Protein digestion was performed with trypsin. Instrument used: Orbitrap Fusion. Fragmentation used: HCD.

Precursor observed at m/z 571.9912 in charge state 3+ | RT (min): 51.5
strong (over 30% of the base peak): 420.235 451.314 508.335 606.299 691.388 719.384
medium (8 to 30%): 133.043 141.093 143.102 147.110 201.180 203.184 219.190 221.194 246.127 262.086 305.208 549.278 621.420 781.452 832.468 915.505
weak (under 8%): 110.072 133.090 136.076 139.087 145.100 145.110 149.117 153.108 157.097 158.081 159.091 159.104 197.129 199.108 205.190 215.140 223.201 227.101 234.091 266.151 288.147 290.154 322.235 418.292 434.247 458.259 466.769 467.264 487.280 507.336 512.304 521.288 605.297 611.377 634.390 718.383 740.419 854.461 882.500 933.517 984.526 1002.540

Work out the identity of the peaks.
719.384 (b4) | 508.335 (y2) | 606.299 (b3) | 691.388 (a4) | 420.235 (b1) | 451.314 (y1) | 621.420 (y3) | 832.468 (b5) | 133.043 (imm C(cam)) | 915.505 (b6-H2O) | 549.278 (b2) | 305.208 (cleaved tag) | 781.452 (y4) | 262.086 (int. TC(cam)) | 882.500 (y5) | 197.129 (int. LT-H2O) | 215.140 (int. LT) | 933.517 (b6) | 521.288 (a2) | 234.091 (int. TC(cam)-CO)

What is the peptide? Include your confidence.
* (itraq8)-DEGILTC(cam)IGK(itraq8) (very high, 99%)

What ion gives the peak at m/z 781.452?
The ion at m/z 781.452 is y4, corresponding to the last 4 residues (CIGK), charge 1+.

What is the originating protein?
Titin (A0A480SN35), residues 27893 to 27902; the same sequence is also encoded elsewhere (other genes: 19).

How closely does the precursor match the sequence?
The error is -4.3 ppm, given a calculated m/z of 571.9937.

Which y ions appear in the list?
y1, y2, y3, y4 and y5.